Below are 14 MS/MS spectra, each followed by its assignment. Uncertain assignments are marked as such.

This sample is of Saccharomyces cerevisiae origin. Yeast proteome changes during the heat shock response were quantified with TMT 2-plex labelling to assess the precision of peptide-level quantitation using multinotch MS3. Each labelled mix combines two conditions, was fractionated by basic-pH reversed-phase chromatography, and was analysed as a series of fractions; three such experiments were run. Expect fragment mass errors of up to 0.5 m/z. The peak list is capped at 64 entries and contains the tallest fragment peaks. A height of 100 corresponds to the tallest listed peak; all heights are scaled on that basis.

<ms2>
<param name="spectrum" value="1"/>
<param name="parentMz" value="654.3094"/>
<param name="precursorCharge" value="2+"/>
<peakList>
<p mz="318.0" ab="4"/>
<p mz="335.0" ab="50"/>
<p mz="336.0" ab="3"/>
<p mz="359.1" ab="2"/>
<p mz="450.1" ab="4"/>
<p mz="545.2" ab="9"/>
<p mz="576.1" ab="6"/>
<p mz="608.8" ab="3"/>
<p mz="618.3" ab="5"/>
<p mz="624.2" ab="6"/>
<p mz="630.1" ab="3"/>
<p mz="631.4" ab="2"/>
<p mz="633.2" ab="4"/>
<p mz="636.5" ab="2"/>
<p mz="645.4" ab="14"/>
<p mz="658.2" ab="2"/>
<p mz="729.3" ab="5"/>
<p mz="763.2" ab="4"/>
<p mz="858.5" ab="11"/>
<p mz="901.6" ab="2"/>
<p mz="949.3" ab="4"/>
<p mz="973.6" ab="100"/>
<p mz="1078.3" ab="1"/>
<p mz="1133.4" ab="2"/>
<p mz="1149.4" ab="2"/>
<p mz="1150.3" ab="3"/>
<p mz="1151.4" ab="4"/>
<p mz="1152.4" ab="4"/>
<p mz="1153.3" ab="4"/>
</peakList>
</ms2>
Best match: [+229.1629]-EGELAEDC[+57.0215]R
Est. probability: 0.99
Alternative assignments: none found
Cleavages seen: 7 of 8
Matched peaks:
  335.0 y2
  450.1 y3
  763.2 y6
  949.3 y8
  359.1 b1
  545.2 b3
  658.2 b4
  729.3 b5
  858.5 b6
  973.6 b7
  1133.4 b8
  318.0 y2-NH3
  633.2 y5-NH3
  645.4 parent-H2O 2+

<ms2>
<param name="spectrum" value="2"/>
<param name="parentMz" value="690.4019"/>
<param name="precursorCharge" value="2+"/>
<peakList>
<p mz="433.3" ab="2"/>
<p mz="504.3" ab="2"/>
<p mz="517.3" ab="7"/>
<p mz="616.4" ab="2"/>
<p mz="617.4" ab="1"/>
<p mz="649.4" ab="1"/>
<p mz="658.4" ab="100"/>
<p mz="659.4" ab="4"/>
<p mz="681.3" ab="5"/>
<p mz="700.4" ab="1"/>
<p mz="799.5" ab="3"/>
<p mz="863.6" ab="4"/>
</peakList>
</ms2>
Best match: unidentified

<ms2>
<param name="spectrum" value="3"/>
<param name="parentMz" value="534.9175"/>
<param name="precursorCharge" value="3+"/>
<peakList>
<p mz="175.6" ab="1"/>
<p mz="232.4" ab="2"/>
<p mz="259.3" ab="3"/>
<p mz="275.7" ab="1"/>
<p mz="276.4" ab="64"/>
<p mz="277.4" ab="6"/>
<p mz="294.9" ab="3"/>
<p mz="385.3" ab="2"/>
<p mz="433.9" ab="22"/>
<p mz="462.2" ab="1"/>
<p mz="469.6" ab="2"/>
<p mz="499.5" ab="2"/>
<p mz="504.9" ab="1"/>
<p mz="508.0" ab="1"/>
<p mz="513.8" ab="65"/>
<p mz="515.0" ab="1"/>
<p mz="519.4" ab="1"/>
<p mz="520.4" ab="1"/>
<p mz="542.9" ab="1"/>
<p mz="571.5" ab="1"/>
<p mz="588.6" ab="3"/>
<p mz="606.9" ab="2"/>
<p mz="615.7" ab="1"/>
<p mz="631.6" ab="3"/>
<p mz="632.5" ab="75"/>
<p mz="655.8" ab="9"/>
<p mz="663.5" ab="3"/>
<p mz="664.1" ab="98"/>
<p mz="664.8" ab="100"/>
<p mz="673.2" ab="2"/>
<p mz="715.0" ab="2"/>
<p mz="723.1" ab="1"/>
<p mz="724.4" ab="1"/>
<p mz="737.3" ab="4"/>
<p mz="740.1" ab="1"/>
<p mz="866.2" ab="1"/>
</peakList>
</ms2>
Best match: [+229.1629]-SRDYDAM[+15.9949]GADTR
Est. probability: 0.99
Alternative assignments: none found
Cleavages seen: 5 of 11
Matched peaks:
  276.4 y2
  737.3 y7
  588.6 b3
  294.9 b3 2+
  433.9 b5 2+
  606.9 b9 2+
  664.8 b10 2+
  715.0 b11 2+
  259.3 y2-NH3

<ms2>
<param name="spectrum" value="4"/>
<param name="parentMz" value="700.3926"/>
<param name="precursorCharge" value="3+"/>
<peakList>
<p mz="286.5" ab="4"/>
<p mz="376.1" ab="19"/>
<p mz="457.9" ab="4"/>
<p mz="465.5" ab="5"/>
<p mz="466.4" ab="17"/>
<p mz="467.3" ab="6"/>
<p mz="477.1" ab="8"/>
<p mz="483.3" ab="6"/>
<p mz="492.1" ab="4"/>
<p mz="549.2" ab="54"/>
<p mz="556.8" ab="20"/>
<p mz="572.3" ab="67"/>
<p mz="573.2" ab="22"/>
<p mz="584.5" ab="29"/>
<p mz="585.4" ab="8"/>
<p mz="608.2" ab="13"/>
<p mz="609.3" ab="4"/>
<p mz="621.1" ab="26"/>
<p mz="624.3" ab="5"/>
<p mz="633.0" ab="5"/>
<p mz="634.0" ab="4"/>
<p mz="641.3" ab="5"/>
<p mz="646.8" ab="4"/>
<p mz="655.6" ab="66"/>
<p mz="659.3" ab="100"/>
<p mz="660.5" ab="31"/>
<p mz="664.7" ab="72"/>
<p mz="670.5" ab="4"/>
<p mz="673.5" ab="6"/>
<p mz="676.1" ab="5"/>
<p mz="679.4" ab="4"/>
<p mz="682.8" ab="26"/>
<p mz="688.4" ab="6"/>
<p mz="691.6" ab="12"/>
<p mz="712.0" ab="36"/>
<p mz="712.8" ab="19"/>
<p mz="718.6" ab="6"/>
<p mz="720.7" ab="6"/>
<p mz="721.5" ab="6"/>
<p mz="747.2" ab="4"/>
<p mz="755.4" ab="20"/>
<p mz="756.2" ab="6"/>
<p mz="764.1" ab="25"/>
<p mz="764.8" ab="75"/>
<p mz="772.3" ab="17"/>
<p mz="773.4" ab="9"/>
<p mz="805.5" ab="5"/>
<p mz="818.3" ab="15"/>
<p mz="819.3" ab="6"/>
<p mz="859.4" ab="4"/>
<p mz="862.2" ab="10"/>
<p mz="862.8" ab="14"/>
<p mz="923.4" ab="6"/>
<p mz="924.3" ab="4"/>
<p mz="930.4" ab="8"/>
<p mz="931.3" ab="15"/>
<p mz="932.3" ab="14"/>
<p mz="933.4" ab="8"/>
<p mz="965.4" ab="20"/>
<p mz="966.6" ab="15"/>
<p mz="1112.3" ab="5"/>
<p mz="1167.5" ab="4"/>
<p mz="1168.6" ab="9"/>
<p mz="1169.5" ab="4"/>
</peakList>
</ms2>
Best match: [+229.1629]-YTNPLFM[+15.9949]QSISPVK[+229.1629]
Est. probability: 0.99
Alternative assignments: none found
Cleavages seen: 9 of 13
Matched peaks:
  376.1 y1
  572.3 y3
  659.3 y4
  772.3 y5
  859.4 y6
  608.2 b3
  818.3 b5
  965.4 b6
  1112.3 b7
  556.8 b7 2+
  621.1 b8 2+
  664.7 b9 2+
  720.7 b10 2+
  764.8 b11 2+
  862.8 b13 2+
  712.0 b10-H2O 2+
  755.4 b11-H2O 2+ or y5-NH3
  573.2 y3 isotope
  609.3 b3 isotope
  660.5 y4 isotope
  773.4 y5 isotope
  819.3 b5 isotope

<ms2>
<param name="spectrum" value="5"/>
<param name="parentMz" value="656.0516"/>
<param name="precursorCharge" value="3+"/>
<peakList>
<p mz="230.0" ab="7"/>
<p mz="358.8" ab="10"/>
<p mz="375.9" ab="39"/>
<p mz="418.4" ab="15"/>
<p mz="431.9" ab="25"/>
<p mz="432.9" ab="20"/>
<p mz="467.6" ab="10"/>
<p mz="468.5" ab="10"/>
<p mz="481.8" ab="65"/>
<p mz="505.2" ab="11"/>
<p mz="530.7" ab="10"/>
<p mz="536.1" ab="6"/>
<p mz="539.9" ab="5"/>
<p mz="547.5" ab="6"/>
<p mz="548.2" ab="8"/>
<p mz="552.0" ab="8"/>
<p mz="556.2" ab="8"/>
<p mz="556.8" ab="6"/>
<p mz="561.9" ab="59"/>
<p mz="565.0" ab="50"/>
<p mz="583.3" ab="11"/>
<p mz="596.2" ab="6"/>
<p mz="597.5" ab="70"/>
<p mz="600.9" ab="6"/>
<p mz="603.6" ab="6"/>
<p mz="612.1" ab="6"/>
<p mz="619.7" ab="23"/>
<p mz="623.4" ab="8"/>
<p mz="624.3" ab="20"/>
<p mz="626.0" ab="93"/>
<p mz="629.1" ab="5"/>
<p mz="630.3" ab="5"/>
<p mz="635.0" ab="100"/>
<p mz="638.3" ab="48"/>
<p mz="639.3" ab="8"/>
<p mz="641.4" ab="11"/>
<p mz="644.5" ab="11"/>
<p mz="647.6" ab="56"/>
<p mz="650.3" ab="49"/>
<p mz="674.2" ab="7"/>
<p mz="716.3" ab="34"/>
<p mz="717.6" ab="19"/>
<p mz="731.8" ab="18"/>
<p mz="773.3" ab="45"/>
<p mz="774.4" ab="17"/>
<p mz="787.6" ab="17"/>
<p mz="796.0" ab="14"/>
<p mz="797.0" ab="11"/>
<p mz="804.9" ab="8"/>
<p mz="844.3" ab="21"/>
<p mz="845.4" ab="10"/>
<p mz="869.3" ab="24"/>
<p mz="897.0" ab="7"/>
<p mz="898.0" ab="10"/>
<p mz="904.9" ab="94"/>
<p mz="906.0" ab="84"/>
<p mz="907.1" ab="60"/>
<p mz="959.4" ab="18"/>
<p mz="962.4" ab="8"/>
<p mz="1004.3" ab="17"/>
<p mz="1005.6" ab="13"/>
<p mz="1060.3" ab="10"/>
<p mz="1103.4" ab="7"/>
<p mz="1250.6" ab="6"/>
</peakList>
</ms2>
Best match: [+229.1629]-YK[+229.1629]IVC[+57.0215]AGPNEK[+229.1629]
Est. probability: 0.99
Alternative assignments: none found
Cleavages seen: 10 of 10
Matched peaks:
  505.2 y2
  716.3 y4
  358.8 y4 2+
  773.3 y5
  844.3 y6
  1004.3 y7
  1103.4 y8
  552.0 y8 2+
  787.6 y10 2+
  375.9 b2 2+
  962.4 b4
  481.8 b4 2+
  561.9 b5 2+
  597.5 b6 2+
  1250.6 b7
  626.0 b7 2+
  674.2 b8 2+
  731.8 b9 2+
  796.0 b10 2+
  650.3 parent-H2O 3+
  774.4 y5 isotope
  845.4 y6 isotope

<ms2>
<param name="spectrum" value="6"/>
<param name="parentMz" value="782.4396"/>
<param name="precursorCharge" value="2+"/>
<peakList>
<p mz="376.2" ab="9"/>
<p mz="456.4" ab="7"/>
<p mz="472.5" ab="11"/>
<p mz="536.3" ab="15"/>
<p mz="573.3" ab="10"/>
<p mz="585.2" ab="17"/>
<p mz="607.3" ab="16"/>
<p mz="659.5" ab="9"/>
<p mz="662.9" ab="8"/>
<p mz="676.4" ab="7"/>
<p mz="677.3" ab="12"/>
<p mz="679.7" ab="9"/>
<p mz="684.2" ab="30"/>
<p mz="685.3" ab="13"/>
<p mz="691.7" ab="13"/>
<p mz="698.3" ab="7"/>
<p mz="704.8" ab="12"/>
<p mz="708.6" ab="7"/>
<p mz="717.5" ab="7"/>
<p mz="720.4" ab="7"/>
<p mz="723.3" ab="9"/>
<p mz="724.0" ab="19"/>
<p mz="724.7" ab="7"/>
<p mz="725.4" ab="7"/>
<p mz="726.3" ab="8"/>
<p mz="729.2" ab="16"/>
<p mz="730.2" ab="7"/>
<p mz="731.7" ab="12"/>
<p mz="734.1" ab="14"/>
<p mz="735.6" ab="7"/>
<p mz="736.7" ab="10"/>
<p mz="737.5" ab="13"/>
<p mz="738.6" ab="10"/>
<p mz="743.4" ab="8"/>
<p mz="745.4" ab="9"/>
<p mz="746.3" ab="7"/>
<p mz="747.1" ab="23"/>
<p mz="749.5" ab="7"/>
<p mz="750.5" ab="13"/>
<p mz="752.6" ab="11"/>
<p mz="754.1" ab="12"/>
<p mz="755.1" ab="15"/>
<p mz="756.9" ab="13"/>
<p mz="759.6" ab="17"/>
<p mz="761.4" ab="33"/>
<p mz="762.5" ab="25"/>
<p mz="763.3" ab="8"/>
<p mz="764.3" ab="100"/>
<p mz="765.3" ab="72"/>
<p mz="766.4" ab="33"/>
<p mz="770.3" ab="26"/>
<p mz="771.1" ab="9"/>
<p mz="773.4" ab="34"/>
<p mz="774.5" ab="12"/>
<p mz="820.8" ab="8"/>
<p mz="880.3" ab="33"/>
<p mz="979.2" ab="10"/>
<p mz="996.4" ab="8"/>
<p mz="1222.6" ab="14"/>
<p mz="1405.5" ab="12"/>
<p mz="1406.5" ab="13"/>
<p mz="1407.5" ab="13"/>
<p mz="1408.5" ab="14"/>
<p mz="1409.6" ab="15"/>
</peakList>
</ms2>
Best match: none found

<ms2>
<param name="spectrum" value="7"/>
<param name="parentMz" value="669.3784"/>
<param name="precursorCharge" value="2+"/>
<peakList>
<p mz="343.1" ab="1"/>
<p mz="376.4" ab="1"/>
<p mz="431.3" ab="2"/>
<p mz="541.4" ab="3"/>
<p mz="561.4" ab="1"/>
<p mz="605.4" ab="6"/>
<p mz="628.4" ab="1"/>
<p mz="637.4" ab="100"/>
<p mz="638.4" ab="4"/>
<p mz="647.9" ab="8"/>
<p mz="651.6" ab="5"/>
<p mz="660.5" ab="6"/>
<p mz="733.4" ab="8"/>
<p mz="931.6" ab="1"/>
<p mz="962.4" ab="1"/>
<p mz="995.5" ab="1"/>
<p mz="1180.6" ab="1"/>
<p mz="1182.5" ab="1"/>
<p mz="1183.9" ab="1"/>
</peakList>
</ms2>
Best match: no confident match

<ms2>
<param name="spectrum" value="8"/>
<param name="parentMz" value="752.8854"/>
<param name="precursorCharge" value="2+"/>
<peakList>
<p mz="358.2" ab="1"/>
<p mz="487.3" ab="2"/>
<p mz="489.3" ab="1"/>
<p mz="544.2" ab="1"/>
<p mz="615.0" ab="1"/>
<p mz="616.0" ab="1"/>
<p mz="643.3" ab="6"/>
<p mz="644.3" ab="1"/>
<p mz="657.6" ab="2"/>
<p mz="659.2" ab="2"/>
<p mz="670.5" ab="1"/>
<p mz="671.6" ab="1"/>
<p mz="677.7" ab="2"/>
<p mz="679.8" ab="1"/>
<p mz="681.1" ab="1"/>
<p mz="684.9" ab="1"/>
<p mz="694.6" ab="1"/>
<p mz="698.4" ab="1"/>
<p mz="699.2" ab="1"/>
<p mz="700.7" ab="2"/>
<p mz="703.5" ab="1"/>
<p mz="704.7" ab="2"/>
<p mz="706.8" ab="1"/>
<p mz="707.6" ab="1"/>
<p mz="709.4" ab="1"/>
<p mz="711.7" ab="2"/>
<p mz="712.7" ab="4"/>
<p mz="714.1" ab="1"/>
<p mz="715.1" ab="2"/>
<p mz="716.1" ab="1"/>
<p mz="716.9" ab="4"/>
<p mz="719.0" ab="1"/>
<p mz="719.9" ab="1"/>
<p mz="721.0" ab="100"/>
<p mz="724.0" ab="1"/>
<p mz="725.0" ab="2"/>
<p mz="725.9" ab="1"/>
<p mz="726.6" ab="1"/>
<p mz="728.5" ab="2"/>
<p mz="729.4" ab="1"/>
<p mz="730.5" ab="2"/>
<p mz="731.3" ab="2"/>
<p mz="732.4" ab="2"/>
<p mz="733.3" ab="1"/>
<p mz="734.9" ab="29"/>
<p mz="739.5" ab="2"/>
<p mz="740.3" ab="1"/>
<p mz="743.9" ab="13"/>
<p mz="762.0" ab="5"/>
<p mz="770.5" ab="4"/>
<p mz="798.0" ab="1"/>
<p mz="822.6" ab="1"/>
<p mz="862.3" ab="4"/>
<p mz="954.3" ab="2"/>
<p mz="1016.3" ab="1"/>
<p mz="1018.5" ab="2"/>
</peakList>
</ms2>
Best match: no reliable match

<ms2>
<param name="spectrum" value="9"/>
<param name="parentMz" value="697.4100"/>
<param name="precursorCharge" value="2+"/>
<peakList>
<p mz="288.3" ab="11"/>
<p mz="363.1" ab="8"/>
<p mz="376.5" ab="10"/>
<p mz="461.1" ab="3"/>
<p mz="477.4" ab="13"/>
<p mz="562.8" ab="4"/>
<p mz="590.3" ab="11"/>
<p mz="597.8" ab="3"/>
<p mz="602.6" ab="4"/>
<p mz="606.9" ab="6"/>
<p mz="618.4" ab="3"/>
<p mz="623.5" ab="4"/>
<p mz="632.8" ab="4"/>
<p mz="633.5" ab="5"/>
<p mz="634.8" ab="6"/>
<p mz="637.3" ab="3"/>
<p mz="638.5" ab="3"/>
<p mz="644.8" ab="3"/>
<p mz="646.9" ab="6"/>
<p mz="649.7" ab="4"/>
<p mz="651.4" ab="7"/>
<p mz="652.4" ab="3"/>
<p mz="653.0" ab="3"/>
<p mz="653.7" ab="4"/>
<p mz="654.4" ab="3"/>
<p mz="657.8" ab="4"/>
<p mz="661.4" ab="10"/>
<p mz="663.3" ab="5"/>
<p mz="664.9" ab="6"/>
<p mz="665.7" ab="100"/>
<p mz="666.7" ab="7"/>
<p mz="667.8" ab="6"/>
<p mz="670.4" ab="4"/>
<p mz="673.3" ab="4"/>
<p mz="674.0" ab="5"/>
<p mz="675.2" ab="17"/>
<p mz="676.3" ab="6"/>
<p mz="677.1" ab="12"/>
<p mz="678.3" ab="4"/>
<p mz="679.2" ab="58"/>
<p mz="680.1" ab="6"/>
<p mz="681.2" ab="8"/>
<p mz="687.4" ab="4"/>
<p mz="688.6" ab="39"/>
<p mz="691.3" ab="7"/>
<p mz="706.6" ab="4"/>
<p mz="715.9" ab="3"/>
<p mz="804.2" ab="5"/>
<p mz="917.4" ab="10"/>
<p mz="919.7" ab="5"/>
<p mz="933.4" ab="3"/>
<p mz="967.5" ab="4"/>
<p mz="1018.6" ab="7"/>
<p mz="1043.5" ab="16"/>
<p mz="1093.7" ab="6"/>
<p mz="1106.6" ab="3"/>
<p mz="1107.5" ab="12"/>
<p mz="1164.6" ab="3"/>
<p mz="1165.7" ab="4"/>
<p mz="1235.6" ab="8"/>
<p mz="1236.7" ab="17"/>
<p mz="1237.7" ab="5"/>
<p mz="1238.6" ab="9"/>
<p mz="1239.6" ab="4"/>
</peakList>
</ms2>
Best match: [+229.1629]-AC[+57.0215]TELLTK[+229.1629]
Est. probability: 0.98
Alternative assignments: none found
Cleavages seen: 5 of 7
Matched peaks:
  376.5 y1
  477.4 y2
  590.3 y3
  1093.7 y7
  691.3 b4
  917.4 b6
  1018.6 b7
  673.3 b4-H2O
  688.6 parent-H2O 2+

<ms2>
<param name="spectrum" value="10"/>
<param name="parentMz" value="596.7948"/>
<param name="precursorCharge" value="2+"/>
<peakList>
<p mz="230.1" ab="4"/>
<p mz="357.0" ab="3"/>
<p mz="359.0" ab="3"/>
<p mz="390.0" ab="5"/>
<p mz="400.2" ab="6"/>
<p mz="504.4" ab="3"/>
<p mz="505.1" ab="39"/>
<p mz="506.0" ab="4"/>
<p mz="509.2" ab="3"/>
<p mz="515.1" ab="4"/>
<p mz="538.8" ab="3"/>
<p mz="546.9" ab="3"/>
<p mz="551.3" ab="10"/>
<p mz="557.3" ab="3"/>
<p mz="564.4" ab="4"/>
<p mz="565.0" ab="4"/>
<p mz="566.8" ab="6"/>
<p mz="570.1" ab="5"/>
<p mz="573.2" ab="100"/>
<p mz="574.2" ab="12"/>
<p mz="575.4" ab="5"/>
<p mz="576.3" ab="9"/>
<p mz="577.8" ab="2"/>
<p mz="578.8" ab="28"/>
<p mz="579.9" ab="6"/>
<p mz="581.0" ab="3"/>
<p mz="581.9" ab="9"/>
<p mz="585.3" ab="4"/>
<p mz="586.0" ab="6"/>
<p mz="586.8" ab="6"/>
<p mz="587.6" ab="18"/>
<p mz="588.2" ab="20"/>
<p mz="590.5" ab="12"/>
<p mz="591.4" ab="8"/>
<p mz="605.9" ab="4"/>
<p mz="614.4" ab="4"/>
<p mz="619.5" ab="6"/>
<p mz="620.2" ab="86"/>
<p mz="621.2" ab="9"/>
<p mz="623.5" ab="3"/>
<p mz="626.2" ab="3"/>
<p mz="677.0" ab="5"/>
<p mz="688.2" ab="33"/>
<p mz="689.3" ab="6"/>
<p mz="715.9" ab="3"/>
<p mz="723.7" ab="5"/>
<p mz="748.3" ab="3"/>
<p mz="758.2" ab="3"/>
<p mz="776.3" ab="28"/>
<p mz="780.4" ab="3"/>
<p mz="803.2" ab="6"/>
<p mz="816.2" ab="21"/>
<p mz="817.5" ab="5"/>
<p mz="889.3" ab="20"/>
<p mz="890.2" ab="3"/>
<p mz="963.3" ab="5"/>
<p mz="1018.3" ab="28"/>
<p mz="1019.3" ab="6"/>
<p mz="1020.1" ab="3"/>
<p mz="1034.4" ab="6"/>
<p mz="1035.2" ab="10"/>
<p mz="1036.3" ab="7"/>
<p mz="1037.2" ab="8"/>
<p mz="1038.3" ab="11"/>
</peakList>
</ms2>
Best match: [+229.1629]-C[+57.0215]DDGVLER
Est. probability: 0.99
Alternative assignments: none found
Cleavages seen: 6 of 7
Matched peaks:
  573.2 y5
  688.2 y6
  803.2 y7
  390.0 b1
  505.1 b2
  620.2 b3
  776.3 b5
  889.3 b6
  1018.3 b7
  758.2 b5-H2O
  748.3 a5
  587.6 parent-H2O 2+
  506.0 b2 isotope
  574.2 y5 isotope
  621.2 b3 isotope
  689.3 y6 isotope
  890.2 b6 isotope
  1019.3 b7 isotope

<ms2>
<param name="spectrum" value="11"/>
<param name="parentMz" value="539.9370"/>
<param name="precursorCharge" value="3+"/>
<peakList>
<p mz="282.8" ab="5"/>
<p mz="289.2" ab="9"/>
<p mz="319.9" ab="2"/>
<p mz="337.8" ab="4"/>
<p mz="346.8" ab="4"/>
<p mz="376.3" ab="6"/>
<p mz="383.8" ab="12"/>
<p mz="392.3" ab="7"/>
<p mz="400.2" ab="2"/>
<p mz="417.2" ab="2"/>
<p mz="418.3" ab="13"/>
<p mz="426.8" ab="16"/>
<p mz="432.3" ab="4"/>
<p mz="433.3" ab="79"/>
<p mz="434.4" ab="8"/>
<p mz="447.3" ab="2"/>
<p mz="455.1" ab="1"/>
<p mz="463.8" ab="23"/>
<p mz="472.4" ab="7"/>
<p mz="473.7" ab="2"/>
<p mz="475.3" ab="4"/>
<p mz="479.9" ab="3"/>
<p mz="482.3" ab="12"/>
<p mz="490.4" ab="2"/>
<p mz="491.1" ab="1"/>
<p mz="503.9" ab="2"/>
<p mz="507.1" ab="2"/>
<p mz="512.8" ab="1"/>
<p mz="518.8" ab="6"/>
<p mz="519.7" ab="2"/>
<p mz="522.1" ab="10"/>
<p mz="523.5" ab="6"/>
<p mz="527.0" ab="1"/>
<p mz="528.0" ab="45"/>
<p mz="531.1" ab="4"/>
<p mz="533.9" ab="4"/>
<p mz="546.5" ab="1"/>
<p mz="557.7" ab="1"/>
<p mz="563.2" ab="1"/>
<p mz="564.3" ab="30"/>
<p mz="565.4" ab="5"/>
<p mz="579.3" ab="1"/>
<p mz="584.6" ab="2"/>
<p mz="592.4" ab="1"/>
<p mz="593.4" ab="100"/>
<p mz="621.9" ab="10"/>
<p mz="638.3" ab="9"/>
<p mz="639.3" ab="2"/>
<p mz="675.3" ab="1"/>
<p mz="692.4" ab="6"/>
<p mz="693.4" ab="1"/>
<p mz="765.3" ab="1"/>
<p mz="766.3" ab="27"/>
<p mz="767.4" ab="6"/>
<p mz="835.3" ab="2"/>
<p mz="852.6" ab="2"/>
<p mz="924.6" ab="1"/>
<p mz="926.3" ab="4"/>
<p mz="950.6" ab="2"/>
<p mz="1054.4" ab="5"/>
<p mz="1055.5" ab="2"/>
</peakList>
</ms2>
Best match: [+229.1629]-NMYQC[+57.0215]QMGK[+229.1629]
Est. probability: 0.99
Alternative assignments: none found
Cleavages seen: 6 of 8
Matched peaks:
  376.3 y1
  433.3 y2
  564.3 y3
  282.8 y3 2+
  692.4 y4
  346.8 y4 2+
  426.8 y5 2+
  475.3 b2
  766.3 b4
  383.8 b4 2+
  926.3 b5
  463.8 b5 2+
  1054.4 b6
  528.0 b6 2+
  593.4 b7 2+
  621.9 b8 2+
  482.3 y6-NH3 2+
  518.8 b6-H2O 2+
  447.3 a2
  638.3 b3 or y8 2+
  533.9 parent-H2O 3+
  434.4 y2 isotope
  565.4 y3 isotope
  693.4 y4 isotope
  767.4 b4 isotope
  1055.5 b6 isotope

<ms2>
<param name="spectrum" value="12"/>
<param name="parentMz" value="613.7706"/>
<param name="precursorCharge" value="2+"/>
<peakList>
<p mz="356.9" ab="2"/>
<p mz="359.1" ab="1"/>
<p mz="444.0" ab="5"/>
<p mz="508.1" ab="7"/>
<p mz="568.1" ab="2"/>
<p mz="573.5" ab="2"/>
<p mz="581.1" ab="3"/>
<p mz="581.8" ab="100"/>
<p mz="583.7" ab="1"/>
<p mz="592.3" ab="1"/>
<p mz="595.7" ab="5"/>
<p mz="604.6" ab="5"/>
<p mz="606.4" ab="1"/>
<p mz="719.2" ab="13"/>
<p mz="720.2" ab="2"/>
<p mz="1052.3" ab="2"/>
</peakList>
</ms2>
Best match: unknown

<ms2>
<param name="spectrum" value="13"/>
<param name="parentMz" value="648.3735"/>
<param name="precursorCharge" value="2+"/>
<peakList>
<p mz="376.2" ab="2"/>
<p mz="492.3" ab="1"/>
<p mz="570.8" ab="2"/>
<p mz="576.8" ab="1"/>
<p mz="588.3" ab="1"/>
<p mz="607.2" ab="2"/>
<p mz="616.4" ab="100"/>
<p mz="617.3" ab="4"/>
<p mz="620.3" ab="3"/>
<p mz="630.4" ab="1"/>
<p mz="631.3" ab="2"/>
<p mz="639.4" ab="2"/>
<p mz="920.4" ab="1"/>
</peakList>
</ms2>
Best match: unidentified

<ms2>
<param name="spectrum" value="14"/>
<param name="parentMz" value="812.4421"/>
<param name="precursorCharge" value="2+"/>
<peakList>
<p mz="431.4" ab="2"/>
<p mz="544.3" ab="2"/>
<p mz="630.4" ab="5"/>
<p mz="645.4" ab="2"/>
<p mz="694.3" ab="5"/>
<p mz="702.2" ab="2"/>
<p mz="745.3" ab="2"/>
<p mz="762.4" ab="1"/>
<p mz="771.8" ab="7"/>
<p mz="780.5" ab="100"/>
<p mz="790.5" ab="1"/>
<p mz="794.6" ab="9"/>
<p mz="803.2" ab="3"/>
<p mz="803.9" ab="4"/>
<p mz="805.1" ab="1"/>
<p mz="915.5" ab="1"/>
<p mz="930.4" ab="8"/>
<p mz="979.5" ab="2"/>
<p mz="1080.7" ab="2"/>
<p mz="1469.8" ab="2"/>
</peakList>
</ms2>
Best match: none found